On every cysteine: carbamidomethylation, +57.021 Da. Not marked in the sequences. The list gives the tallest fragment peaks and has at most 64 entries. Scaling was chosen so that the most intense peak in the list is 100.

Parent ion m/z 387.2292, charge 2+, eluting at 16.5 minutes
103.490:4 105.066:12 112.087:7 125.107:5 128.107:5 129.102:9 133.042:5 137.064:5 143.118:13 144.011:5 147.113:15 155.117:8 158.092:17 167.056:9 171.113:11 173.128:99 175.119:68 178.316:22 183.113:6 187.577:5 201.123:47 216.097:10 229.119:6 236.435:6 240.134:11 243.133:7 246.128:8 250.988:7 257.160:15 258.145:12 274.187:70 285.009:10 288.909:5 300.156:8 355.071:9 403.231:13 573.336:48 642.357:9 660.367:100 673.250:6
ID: ISGIEVR
Probability: 0.99
Modified residues: none
Theoretical neutral mass: 772.4443 Da
Explained intensity: 77%
Cleavages seen: 6 of 6
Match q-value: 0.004
Measured neutral mass: 772.444 Da
Order not fixed by the main ion series: none
What each peak is: 112.087 = immonium R-NH3, 143.118 = int(GI-CO), 158.092 = y1-NH3, 171.113 = int(GI), 173.128 = a2, 175.119 = y1, 183.113 = b2-H2O, 201.123 = b2, 229.119 = int(EV), 240.134 = b3-H2O, 243.133 = int(IE), 257.160 = y2-NH3, 258.145 = b3, 274.187 = y2, 300.156 = int(GIE), 403.231 = y3, 573.336 = y5, 642.357 = y6-H2O, 660.367 = y6

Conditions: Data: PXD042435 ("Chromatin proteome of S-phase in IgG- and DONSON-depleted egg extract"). The material is from Xenopus laevis. Recorded for this sample: material: egg extract replicating chromatin; fraction: band 03. Protease: trypsin. Measurements were performed with Orbitrap Fusion Lumos as the instrument.